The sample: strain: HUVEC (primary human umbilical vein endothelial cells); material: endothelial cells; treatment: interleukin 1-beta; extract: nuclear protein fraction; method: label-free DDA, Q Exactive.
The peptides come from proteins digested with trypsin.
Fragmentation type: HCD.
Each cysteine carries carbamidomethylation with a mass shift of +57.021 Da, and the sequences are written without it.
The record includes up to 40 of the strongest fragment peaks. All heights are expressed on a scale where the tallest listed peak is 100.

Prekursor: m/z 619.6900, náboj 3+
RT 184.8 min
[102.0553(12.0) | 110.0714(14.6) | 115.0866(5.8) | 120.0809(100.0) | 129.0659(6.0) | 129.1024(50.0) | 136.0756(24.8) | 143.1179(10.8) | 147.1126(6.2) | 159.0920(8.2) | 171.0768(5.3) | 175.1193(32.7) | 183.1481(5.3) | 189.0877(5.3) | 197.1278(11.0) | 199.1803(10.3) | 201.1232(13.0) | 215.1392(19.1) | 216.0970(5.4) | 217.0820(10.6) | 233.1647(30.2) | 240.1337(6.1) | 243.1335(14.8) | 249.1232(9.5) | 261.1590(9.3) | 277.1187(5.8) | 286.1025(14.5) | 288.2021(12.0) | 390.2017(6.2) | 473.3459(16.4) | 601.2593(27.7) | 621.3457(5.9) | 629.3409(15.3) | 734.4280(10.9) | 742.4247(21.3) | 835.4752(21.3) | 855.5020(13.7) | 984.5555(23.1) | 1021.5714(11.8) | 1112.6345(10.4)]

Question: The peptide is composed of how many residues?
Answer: 14 residues long.

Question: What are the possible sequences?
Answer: LFELLEKEILYYRK, probability 0.99

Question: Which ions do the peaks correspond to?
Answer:
102.06 imm. E
120.08 imm. F
129.10 y1-H2O
136.08 imm. Y
147.11 y1
215.14 internal-EL-CO
233.16 a2
243.13 internal-EL
249.12 internal-FE-CO
261.16 b2
277.12 internal-FE
390.20 b3
621.35 y9 2+
629.34 y4
734.43 y11 2+
742.42 y5
855.50 y6
984.56 y7
1112.63 y8

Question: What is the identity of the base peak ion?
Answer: The ion at m/z 120.0809 is imm. F, corresponding to the immonium ion of phenylalanine.